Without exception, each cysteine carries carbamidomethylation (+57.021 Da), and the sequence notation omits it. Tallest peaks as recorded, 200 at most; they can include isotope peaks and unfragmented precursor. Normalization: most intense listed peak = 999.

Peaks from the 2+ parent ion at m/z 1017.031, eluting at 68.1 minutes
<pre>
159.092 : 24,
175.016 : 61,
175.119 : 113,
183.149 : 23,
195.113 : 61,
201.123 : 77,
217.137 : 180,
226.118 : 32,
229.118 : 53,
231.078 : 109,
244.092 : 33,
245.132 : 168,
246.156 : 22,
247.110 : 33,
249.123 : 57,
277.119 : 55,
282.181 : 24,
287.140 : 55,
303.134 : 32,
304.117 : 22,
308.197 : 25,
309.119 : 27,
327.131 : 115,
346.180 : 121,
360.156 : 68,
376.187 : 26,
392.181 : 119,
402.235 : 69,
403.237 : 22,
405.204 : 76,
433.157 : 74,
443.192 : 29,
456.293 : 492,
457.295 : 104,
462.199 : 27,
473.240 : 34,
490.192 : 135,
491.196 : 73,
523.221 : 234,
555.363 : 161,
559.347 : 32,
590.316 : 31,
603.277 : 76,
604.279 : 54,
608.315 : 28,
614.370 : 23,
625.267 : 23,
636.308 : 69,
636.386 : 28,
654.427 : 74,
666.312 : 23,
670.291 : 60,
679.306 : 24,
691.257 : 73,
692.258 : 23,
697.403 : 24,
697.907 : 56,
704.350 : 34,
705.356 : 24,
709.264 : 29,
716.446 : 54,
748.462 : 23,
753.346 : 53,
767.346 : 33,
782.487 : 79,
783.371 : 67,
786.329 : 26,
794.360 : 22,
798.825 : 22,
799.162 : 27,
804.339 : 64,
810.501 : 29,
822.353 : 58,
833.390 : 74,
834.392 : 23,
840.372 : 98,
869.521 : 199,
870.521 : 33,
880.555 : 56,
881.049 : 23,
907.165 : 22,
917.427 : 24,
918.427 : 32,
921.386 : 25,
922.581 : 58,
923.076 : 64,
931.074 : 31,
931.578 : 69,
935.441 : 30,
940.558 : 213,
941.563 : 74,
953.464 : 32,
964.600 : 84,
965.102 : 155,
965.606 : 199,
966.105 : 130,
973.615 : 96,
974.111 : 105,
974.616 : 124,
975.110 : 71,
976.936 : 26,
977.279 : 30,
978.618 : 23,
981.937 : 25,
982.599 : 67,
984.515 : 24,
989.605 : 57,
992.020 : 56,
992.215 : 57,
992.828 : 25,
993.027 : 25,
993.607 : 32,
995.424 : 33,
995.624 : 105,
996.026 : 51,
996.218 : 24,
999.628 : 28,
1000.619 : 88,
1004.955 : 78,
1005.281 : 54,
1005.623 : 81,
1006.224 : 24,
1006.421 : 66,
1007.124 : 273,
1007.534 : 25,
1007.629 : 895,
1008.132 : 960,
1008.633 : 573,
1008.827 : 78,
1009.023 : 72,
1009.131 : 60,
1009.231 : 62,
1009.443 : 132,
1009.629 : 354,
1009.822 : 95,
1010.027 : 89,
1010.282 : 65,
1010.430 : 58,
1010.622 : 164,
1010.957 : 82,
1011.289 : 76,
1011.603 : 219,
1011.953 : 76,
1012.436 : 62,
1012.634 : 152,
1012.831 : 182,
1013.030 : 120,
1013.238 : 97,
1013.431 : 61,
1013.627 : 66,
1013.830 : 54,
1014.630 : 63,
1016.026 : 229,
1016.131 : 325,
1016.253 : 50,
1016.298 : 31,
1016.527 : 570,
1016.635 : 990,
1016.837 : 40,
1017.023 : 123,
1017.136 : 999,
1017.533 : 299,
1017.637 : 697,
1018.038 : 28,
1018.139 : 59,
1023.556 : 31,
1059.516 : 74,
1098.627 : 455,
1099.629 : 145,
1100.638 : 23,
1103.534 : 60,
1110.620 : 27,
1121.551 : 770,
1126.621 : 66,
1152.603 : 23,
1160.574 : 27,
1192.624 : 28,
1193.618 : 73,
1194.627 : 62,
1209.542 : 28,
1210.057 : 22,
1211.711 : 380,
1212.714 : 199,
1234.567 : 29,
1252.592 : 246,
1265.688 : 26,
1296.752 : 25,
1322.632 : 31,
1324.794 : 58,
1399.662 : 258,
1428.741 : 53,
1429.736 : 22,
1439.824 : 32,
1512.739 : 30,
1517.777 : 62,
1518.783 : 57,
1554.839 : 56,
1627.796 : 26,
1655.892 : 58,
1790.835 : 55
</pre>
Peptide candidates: {"EFTTDDILSAASQVVPLAR": "99%"}
Modified residues: none | Calculated monoisotopic mass: 2032.0477 Da | Intensity explained: 18% | Organism: Synechocystis sp. | Observed mass: 2032.047 Da
Assignments: 175.12 y1 | 246.16 y2 | 456.29 y4 | 555.36 y5 | 654.43 y6 | 782.49 y7 | 869.52 y8 | 940.56 y9 | 1011.60 y10 | 1098.63 y11 | 1211.71 y12 | 1324.79 y13 | 1439.82 y14 | 1554.84 y15 | 1655.89 y16 | 277.12 b2 | 709.26 b6 | 822.35 b7 | 935.44 b8 | 360.16 b3-H2O | 691.26 b6-H2O | 804.34 b7-H2O | 917.43 b8-H2O | 249.12 a2 | 794.36 a7 | 282.18 internal PLA | 433.16 internal TTDD | 457.30 y4 isotope | 692.26 b6-H2O isotope | 870.52 y8 isotope | 941.56 y9 isotope | 1099.63 y11 isotope | 1100.64 y11 2nd isotope | 1212.71 y12 isotope
Apparently also in the isolation window: MIYDIFMPALSSTMTEGK (2+), giving 245.13 b2 | 523.22 b4 | 636.31 b5 | 666.31 y6 | 753.35 y7 | 783.37 b6 | 840.37 y8 | 953.46 y9 | 1121.55 y11 | 1252.59 y12 | 1399.66 y13 | 1512.74 y14 | 1790.84 y16

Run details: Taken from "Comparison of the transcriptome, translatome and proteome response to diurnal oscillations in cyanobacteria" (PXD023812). The sample comes from Synechocystis sp. PCC 6803 substr. GT-I. Sample details: strain: PCC 6803 substrain GT-I; material: cells; medium: BG-11; setting: turbidostat photobioreactor, artificial day-night light regime, 7% CO2. The sample was digested using trypsin. Peptides were fragmented with HCD and the spectra were recorded on Q Exactive HF.